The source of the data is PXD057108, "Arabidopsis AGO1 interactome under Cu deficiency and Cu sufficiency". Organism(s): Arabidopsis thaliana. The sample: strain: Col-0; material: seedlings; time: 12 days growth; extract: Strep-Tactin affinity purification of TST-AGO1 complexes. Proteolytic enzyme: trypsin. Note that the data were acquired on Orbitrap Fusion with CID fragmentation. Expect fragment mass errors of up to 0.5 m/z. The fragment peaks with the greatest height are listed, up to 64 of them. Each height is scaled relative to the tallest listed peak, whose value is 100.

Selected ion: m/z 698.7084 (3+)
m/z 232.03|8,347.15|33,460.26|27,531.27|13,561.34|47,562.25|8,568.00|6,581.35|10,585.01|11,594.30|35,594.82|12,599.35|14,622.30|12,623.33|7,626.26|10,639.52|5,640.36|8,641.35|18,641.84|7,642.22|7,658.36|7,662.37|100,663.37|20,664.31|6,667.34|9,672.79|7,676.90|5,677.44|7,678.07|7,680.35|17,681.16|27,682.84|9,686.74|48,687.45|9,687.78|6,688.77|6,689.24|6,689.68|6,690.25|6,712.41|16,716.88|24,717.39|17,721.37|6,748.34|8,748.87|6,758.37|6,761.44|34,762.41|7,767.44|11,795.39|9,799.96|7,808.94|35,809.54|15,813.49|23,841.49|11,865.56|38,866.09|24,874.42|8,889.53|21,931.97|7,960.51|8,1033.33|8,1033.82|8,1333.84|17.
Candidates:
* ISLVDALTGYTAQVTTLDGR (confident, 99%)
Precursor mass error: +1.4 ppm; Cleavages seen: 13 of 19; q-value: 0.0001; Measured neutral mass: 2093.103 Da; Order not shown by the fragments: I1-V4, D5-A6, G9-Y10, G19-R20
Assigned peaks: 232.03 y2; 347.15 y3; 460.26 y4; 531.27 y10(2+); 561.34 y5; 562.25 y5 isotope; 568.00 b11(2+); 581.35 b6-H2O; 594.30 b12-H2O(2+); 599.35 b6; 641.35 y12(2+); 658.36 b13-H2O(2+); 662.37 y6; 663.37 y6 isotope; 667.34 b13(2+); 682.84 y13-H2O(2+); 712.41 b7; 716.88 b14(2+); 748.34 y14(2+); 761.44 y7; 762.41 y7 isotope; 767.44 b15(2+); 795.39 b8-H2O; 808.94 b16-H2O(2+); 813.49 b8; 841.49 y16(2+); 865.56 b17-H2O(2+); 874.42 b17(2+); 889.53 y8; 931.97 b18(2+); 1333.84 b13